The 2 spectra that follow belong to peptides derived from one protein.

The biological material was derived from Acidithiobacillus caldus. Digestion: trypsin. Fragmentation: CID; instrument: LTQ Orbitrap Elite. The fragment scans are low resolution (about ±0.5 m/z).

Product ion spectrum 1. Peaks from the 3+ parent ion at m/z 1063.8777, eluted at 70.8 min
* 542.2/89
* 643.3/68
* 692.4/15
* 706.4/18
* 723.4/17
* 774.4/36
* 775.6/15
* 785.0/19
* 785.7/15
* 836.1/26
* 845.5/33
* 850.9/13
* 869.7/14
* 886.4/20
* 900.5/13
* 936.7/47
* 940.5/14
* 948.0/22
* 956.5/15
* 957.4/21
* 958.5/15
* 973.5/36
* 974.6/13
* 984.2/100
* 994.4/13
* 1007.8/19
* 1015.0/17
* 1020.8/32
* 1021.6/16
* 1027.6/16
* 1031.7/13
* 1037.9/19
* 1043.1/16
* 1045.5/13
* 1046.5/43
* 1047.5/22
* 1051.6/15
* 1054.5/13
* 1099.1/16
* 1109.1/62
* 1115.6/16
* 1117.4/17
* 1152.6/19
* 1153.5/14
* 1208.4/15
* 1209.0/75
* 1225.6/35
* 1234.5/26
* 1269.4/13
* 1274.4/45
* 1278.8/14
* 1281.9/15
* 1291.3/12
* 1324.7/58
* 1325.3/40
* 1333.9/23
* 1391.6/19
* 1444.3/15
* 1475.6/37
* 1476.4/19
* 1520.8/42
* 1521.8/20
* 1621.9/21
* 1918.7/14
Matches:
  NGNPNLLYAGTYLETPSLAQVQAMTPAQAR (99%)
Annotation:
* 542.2 = y5
* 643.3 = y6
* 706.4 = b7-NH3
* 723.4 = b7
* 774.4 = y7
* 775.6 = y7 isotope
* 785.0 = y15++
* 845.5 = y8
* 850.9 = b16-H2O++
* 886.4 = b8
* 900.5 = y17++
* 940.5 = b9-NH3
* 956.5 = y18++ or y9-NH3
* 957.4 = b9
* 958.5 = b9 isotope
* 973.5 = y9
* 974.6 = y9 isotope
* 1037.9 = y19++
* 1109.1 = b21++
* 1115.6 = b11
* 1117.4 = y21++
* 1152.6 = y22++
* 1209.0 = b23++
* 1234.5 = y23++
* 1274.4 = b24++
* 1324.7 = b25++
* 1391.6 = b13
* 1520.8 = b14
* 1521.8 = b14 isotope
* 1621.9 = b15

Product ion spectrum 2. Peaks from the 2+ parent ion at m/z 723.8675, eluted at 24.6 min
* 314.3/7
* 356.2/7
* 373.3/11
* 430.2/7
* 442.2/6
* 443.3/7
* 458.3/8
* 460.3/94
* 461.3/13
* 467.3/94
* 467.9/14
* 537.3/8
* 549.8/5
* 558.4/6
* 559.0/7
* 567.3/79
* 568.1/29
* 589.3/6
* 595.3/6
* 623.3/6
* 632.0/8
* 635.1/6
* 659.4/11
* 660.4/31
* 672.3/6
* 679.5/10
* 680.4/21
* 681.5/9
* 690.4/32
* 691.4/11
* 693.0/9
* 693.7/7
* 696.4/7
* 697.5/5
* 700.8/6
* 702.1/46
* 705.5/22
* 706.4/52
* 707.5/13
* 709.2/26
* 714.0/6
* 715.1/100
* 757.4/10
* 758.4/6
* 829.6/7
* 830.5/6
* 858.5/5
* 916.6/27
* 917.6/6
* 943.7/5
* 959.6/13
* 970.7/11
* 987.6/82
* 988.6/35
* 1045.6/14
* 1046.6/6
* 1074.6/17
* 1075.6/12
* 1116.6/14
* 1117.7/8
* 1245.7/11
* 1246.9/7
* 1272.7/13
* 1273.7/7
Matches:
  ALEAESRTESPTR (99%)
Annotation:
* 314.3 = b3
* 356.2 = y3-NH3
* 373.3 = y3
* 442.2 = y4-H2O
* 443.3 = y4-NH3
* 460.3 = y4
* 461.3 = y4 isotope
* 467.3 = y8++
* 567.3 = y10++
* 589.3 = y5
* 632.0 = y11++
* 679.5 = y12-H2O++
* 690.4 = y6
* 691.4 = y6 isotope
* 715.1 = prec-H2O++
* 757.4 = b7
* 758.4 = b7 isotope
* 829.6 = y7-NH3
* 858.5 = b8
* 916.6 = y8-NH3
* 917.6 = y8-NH3 isotope
* 987.6 = b9
* 988.6 = b9 isotope
* 1045.6 = y9-NH3
* 1074.6 = b10
* 1075.6 = b10 isotope
* 1116.6 = y10-NH3
* 1117.7 = y10-NH3 isotope
* 1245.7 = y11-NH3
* 1246.9 = y11-NH3 isotope
* 1272.7 = b12
* 1273.7 = b12 isotope

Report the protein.
Pilus assembly protein FimV (BAE27_00580, A0A1E7YR21).

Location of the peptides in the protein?
NGNPNLLYAGTYLETPSLAQVQAMTPAQAR (211-240), ALEAESRTESPTR (721-733).

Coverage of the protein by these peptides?
The sequence coverage is 43 of 819 residues, equal to 5%.